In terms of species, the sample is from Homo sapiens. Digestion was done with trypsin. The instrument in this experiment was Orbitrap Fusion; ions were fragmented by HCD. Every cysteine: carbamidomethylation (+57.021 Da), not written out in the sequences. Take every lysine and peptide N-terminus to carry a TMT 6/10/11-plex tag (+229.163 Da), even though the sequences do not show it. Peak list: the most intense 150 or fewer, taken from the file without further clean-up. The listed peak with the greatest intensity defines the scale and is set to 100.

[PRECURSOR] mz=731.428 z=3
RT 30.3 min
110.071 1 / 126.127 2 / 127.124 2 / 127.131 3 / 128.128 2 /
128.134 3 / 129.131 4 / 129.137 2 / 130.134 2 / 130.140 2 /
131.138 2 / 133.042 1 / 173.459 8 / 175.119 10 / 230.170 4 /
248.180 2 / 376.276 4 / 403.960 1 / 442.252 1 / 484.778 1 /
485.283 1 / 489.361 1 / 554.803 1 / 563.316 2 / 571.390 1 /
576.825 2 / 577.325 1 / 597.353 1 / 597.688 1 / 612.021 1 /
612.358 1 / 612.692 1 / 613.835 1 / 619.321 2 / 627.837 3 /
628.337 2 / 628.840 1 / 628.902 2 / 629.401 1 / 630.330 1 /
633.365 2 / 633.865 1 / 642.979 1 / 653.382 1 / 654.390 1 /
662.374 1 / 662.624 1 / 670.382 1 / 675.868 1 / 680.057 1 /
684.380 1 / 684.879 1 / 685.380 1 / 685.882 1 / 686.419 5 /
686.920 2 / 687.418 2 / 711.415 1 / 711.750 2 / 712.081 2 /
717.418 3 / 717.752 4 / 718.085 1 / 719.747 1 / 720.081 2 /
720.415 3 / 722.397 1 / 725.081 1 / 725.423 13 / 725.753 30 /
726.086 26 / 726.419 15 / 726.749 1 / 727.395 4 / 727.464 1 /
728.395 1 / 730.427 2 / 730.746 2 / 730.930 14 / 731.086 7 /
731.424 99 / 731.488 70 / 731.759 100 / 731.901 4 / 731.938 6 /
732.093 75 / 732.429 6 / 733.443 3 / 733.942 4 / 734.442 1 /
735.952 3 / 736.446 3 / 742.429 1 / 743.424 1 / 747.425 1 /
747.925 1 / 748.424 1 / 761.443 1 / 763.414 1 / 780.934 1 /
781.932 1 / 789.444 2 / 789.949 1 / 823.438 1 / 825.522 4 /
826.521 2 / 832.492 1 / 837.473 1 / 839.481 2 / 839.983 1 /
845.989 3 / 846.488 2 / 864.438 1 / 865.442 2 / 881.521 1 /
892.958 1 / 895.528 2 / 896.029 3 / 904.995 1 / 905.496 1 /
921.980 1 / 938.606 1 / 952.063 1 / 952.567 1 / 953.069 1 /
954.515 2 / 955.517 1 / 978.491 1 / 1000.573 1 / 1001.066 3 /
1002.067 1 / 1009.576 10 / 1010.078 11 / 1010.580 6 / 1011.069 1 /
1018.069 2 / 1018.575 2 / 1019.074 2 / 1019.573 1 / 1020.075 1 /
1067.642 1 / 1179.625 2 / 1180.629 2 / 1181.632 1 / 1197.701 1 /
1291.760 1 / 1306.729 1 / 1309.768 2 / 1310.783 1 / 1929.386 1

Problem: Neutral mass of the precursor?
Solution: 2191.262 Da [(m/z − 1.00728) × 3].

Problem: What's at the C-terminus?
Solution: It is arginine (R).

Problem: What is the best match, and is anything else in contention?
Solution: ERPDRLEEIPLLVLDR
Match probability: 0.99

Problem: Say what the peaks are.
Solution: 731.759 is precursor+++ isotope | 731.424 is precursor+++ | 732.093 is precursor+++ 2nd isotope | 725.753 is precursor-NH3+++ | 726.086 is precursor-NH3+++ isotope | 726.419 is precursor-NH3+++ 2nd isotope | 725.423 is precursor-H2O+++ | 1010.078 is b(15)++ isotope | 175.119 is y(1) | 1009.576 is b(15)++ | 1010.580 is b(15)++ 2nd isotope | 732.429 is precursor+++ 3rd isotope | 825.522 is y(7) | 733.942 is y(12)++ isotope | 230.170 is cleaved tag | 129.131 is reporter ion | 727.395 is b(4) | 733.443 is y(12)++ | 627.837 is b(8)++ | 1001.066 is b(15)-NH3++ | 845.989 is b(12)++ | 896.029 is b(13)++ isotope | 127.131 is reporter ion | 128.134 is reporter ion | 130.134 is reporter ion | 839.481 is y(14)++ | 130.140 is reporter ion | 895.528 is b(13)++ | 126.127 is reporter ion | 846.488 is b(12)++ isotope | 129.137 is reporter ion | 563.316 is b(7)++ | 1309.768 is y(11) | 128.128 is reporter ion | 127.124 is reporter ion | 619.321 is b(8)-NH3++ | 789.444 is b(11)++ | 131.138 is reporter ion | 628.337 is b(8)++ isotope | 826.521 is y(7) isotope | 938.606 is y(8) | 789.949 is b(11)++ isotope | 837.473 is b(12)-NH3++ | 675.868 is b(9)-NH3++ | 684.380 is b(9)++ | 839.983 is y(14)++ isotope | 734.442 is y(12)++ 2nd isotope | 726.749 is precursor-NH3+++ 3rd isotope | 1067.642 is y(9) | 684.879 is b(9)++ isotope | 952.567 is b(14)++ isotope | 1000.573 is b(15)-H2O++ | 953.069 is b(14)++ 2nd isotope | 685.380 is b(9)++ 2nd isotope | 728.395 is b(4) isotope | 554.803 is b(7)-NH3++ | 612.358 is y(15)+++ isotope | 1310.783 is y(11) isotope | 952.063 is b(14)++ | 612.021 is y(15)+++ | 780.934 is b(11)-NH3++ | 1291.760 is y(11)-H2O | 442.252 is b(5)++ | 612.692 is y(15)+++ 2nd isotope | 685.882 is b(9)++ 3rd isotope | 628.840 is b(8)++ 2nd isotope